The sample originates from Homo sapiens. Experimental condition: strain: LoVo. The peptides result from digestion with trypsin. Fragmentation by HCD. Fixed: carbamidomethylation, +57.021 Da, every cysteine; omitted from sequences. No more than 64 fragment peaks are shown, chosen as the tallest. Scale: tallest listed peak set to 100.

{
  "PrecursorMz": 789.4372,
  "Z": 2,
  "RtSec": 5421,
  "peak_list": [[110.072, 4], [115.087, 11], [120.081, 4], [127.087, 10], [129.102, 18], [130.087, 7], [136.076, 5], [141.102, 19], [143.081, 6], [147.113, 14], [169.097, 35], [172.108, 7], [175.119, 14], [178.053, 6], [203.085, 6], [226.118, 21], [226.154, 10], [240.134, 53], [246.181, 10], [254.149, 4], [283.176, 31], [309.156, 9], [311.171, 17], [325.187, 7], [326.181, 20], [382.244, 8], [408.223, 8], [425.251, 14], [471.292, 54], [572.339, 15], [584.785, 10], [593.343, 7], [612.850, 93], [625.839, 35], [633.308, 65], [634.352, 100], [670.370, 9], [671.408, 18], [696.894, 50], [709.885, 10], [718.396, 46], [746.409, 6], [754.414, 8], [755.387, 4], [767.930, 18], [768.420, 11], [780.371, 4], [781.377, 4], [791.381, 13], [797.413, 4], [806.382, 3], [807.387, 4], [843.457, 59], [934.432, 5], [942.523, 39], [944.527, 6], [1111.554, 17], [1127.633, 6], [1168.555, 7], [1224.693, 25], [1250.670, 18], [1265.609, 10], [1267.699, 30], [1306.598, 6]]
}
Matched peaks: y1 +K (147.113); y2 +V (246.181); y4 +PQ (471.292); y5 +T (572.339); y6 +V (671.408); y8 +GD (843.457); y9 +V (942.523); y12 +PGK[+43.0058] (1267.699); y12²⁺ (634.352); y14²⁺ +PA (718.396); b2 +AA (143.081); b3 +P (240.134); b4 +A (311.171); b5 +P (408.223); y1-H2O (129.102); y1-NH3 (130.087); y7-H2O (768.420); y12-NH3 (1250.670); y12-NH3²⁺ (625.839); y14-NH3²⁺ (709.885); a2 (115.087); a4 (283.176); AP-CO internal (141.102); AP internal (169.097); PQ internal (226.118); PQV internal (325.187); PGK[+43.0058] internal (326.181); PGK[+43.0058]V internal (425.251); PAPGK[+43.0058]V internal (593.343)
ID: AAPAPGK[+43.0058]VGDVTPQVK (confidence 0.99)
PTMs: carbamylation on K7
Elemental formula: C69H116N20O22
Monoisotopic mass: 1576.8573 Da
Error: +1.6 ppm
Matched intensity: 61%
Bonds covered: 11 of 15
Protein's organism: Homo sapiens
Observed mass: 1576.860 Da
Order taken from the database: G6-K7, G9-D10, P13-Q14